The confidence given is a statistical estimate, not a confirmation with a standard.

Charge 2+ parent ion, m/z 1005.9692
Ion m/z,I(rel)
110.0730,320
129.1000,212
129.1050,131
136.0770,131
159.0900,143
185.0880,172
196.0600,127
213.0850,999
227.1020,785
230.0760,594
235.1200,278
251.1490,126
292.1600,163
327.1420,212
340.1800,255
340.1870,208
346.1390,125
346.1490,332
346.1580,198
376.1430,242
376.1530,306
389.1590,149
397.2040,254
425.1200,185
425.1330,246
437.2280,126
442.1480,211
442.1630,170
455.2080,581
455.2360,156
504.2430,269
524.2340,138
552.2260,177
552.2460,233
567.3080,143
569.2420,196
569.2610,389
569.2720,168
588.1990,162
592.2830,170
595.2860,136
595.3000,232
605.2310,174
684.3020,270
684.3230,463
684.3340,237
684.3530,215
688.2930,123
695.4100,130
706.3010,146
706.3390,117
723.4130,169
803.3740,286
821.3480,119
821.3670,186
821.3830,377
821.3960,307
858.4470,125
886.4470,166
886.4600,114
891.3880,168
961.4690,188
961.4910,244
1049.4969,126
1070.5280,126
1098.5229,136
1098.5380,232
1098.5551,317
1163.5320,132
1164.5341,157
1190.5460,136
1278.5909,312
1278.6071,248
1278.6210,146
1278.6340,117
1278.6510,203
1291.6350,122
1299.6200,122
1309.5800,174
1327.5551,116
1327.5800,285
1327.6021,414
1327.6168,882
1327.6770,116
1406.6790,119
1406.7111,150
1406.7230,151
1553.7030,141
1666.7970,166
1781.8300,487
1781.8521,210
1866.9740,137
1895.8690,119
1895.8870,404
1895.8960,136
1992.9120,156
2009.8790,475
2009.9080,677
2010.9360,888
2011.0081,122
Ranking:
- DNPDYKGTWIHPEIDNP, probability 0.99
Modified residues: none
Calculated monoisotopic mass: 2009.9119 Da
Cleavages seen: 12 of 16
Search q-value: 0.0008
Organism: Homo sapiens
Neutral mass: 2009.924 Da
Stretches of unproven order: P3-D4, G7-T8, W9-I10, P12-E13
Peaks accounted for: Imm-H (110.0730); Imm-Y (136.0770); Imm-W (159.0900); y2-17 (213.0850); b2 (230.0760); internal-PEI (340.1870); internal-PDY (376.1530); b4-17 (425.1330); internal-WIH (437.2280); b4 (442.1630); internal-PDYK (504.2430); y5-18 (569.2610); b5-17 (588.1990); b5 (605.2310); y6 (684.3230); y7-18 (803.3740); y7 (821.3830); b8 (891.3880); b10 (1190.5460); y11 (1278.6071); a11 (1299.6200); b11-18 (1309.5800); b11 (1327.6021); b12-18 (1406.6790); y12 (1406.7111); b13 (1553.7030); b14 (1666.7970); b15 (1781.8300); y15 (1781.8521); b16 (1895.8690); y16 (1895.8960); parent (2010.9360)

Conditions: Sample from Homo sapiens. Sample details: run type: fraction series; strain: IHW09100; material: HLA-homozygous B lymphoblastoid cells; medium: RPMI with 15% fetal bovine serum and sodium pyruvate; extract: HLA-DQ-bound peptides (SPVL3 antibody affinity eluate); fraction: RP-HPLC fraction 21. No protease step here; the peptides were measured undigested. For these measurements the instrument was TripleTOF 5600.